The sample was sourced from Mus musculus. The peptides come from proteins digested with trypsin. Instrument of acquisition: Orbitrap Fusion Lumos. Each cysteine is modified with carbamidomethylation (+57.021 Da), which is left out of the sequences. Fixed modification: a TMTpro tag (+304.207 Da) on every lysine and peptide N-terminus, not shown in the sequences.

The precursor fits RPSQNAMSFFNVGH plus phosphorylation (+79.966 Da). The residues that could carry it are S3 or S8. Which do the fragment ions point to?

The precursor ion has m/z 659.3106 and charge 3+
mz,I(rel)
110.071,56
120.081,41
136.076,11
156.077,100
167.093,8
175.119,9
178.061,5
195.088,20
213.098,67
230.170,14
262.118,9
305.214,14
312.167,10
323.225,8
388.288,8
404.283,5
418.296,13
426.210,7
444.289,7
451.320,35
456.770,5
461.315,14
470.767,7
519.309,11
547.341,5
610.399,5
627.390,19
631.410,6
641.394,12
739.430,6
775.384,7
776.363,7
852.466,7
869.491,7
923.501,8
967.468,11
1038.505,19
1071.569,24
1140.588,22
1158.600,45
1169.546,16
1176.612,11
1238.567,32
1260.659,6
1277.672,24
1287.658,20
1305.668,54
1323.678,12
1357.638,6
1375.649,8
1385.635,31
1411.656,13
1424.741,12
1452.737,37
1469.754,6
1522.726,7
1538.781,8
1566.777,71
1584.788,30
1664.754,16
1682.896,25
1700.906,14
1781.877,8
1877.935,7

The signal assigned to b5 at 967.468, b6 at 1038.505 and b7 at 1169.546 is compatible with S3 and not with S8. The answer is S3, corresponding to RPS(ph)QNAMSFFNVGH.

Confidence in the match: very high
Matched peaks: 156.077: y1, 213.098: y2, 312.167: y3, 426.210: y4, 461.315: b1, 967.468: b5, 1038.505: b6, 1169.546: b7, 1664.754: b11, 195.088: y2-H2O, 627.390: b3-H3PO4, 869.491: b5-H3PO4, 470.767: b6-H3PO4^2, 1071.569: b7-H3PO4, 1158.600: b8-H3PO4, 1238.567: b8-H2O, 1305.668: b9-H3PO4, 1385.635: b9-H2O, 1452.737: b10-H3PO4, 1566.777: b11-H3PO4, 262.118: internal FN, 110.071: imm(H), 120.081: imm(F), 305.214: whole tag